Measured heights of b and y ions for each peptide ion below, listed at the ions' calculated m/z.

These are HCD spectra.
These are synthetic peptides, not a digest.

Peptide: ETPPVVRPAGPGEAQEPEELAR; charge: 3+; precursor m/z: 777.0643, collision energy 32
-----
(175.119,0.06) y1
(231.098,0.05) b2
(246.156,0.03) y2
(357.693,0.15) y6^2+
(359.240,0.05) y3
(488.283,0.07) y4
(521.762,0.01) y9^2+
(617.325,0.04) y5
(663.320,0.04) y12^2+
(679.857,0.02) b14^2+
(691.831,0.01) y13^2+
(714.378,0.65) y6
(775.876,0.03) y15^2+
(843.421,0.19) y7
(853.926,0.07) y16^2+
(903.461,0.15) y17^2+
(952.995,0.16) y18^2+
(971.479,0.12) y8
(1001.521,1.00) y19^2+
(1004.552,0.01) b10
(1042.516,0.11) y9
(1042.518,0.11) b20^2+
(1050.048,0.41) y20^2+
(1171.559,0.01) y10
(1228.580,0.02) y11
(1358.706,0.01) b14
(1382.655,0.01) y13
(1550.745,0.02) y15
-----

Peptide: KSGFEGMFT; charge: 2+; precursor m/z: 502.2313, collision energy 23
-----
(120.066,0.82) y1
(216.134,0.01) b2
(267.134,0.48) y2
(369.168,0.04) b7^2+
(398.174,0.01) y3
(420.224,0.03) b4
(442.702,0.04) b8^2+
(455.196,0.02) y4
(549.267,0.08) b5
(584.238,0.01) y5
(606.288,0.08) b6
(737.329,1.00) b7
(884.397,0.82) b8
-----

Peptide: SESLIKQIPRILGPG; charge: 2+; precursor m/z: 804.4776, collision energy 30
-----
(173.092,0.18) y2
(217.082,0.14) b2
(230.114,0.14) y3
(304.114,0.40) b3
(343.198,0.02) y4
(417.198,0.52) b4
(456.282,0.02) y5
(530.282,0.16) b5
(539.840,0.28) y10^2+
(576.840,0.07) b10^2+
(596.382,0.14) y11^2+
(612.383,0.05) y6
(633.382,0.05) b11^2+
(652.924,0.07) y12^2+
(658.377,0.04) b6
(689.924,0.24) b12^2+
(696.440,0.35) y13^2+
(709.436,1.00) y7
(718.435,0.14) b13^2+
(760.962,0.02) y14^2+
(766.962,0.02) b14^2+
(786.436,0.25) b7
(822.520,0.51) y8
(899.520,0.27) b8
(950.578,0.83) y9
(1078.673,0.92) y10
(1191.757,0.26) y11
(1265.758,0.02) b11
(1304.841,0.02) y12
(1378.842,0.03) b12
(1391.873,0.03) y13
(1435.863,0.03) b13
-----

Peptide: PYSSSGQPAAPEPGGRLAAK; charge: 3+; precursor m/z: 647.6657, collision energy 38
-----
(147.113,0.11) y1
(218.150,0.04) y2
(261.123,0.17) b2
(348.155,0.13) b3
(385.238,0.33) y8^2+
(498.285,0.05) y10^2+
(522.219,0.06) b5
(533.804,0.06) y11^2+
(579.241,0.03) b6
(617.849,0.05) y13^2+
(672.415,0.08) y7
(707.299,0.44) b7
(769.468,1.00) y8
(875.389,0.08) b9
(898.510,0.10) y9
(995.563,0.83) y10
(1066.600,0.15) y11
(1137.637,0.07) y12
(1234.690,0.18) y13
-----

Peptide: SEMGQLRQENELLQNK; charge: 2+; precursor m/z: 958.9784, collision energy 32
-----
(147.113,0.25) y1
(217.082,0.35) b2
(261.156,1.00) y2
(389.214,0.34) y3
(405.144,0.05) b4
(502.298,0.45) y4
(533.202,0.05) b5
(587.269,0.05) b10^2+
(615.382,0.18) y5
(646.286,0.05) b6
(651.791,0.59) b11^2+
(708.333,0.17) b12^2+
(802.388,0.28) b7
(828.904,0.06) b14^2+
(850.941,0.06) y14^2+
(930.446,0.07) b8
(1059.489,0.27) b9
(1173.532,0.19) b10
(1302.574,0.62) b11
(1415.658,0.61) b12
(1528.742,0.53) b13
(1656.801,0.20) b14
-----

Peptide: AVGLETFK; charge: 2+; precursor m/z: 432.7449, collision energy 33
-----
(147.113,0.11) y1
(171.113,0.30) b2
(228.134,0.03) b3
(294.181,0.13) y2
(395.229,0.15) y3
(397.226,0.03) y7^2+
(524.271,0.10) y4
(637.356,0.06) y5
(694.377,1.00) y6
(793.445,0.05) y7
-----

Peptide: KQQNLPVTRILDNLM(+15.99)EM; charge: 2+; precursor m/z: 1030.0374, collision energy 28
-----
(257.161,0.18) b2
(279.101,0.05) y2
(385.219,0.14) b3
(426.136,0.53) y3
(499.262,0.07) b4
(539.220,0.07) y4
(612.346,0.73) b5
(653.263,0.28) y5
(703.909,0.27) b12^2+
(760.931,0.17) b13^2+
(808.468,0.11) b7
(817.473,0.51) b14^2+
(890.991,0.84) b15^2+
(909.515,0.13) b8
(955.512,1.00) b16^2+
(965.990,0.17) y16^2+
(1065.616,0.09) b9
(1150.559,0.09) y9
(1291.784,0.23) b11
(1406.811,0.25) b12
(1447.728,0.47) y12
-----